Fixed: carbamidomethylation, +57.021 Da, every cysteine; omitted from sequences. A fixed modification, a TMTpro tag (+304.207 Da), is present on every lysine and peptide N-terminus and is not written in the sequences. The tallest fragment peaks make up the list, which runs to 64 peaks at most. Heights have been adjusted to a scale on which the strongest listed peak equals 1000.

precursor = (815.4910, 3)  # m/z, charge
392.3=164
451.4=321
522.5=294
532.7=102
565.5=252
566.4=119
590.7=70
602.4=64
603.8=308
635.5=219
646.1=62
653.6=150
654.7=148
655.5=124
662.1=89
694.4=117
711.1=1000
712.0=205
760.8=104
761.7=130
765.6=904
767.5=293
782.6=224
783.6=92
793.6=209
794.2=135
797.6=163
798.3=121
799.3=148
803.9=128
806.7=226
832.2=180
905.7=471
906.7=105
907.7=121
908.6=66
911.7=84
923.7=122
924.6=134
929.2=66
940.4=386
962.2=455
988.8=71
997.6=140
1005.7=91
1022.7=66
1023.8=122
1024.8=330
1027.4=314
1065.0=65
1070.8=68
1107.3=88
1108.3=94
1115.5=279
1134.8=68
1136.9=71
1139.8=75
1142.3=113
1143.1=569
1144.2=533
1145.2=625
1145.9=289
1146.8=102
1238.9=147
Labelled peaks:
711.1 b8^2
765.6 y4-NH3
905.7 b11^2
962.2 b12^2
1024.8 y6
451.4 y1
1027.4 y13^2
603.8 b6^2
522.5 y2
767.5 b9^2
782.6 y4
635.5 y3
832.2 b10^2
392.3 b1
653.6 b7^2
1238.9 y8
997.6 b13^2
783.6 y4 isotope
911.7 y5
1139.8 y7
988.8 b13-H2O^2
929.2 y11^2
Candidate sequences:
- SPVAKDVDLEFLAK | firm, 99%
Modified residues: only the fixed ones | Chemical formula: C94[13C]21H189N19[15N]6O31 | Theoretical neutral mass: 2443.4508 Da | Mass error: +0.2 ppm | Bond coverage: 10 of 13 | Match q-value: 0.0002 | Protein: Transitional endoplasmic reticulum ATPase (VCP, P55072) | Position in protein: 664-677 | Order taken from the database: P2-V3, A4-D6

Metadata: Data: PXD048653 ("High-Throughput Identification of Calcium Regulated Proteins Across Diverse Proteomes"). Biological source: Homo sapiens. Conditions of this sample: strain: HEK293T; material: cell lysate, soluble fraction after heating; treatment: thermal gradient 42-62 °C (PISA). Cleaved with trypsin. Which instrument and fragmentation? Orbitrap Eclipse and CID. Fragment tolerance: 0.5 m/z.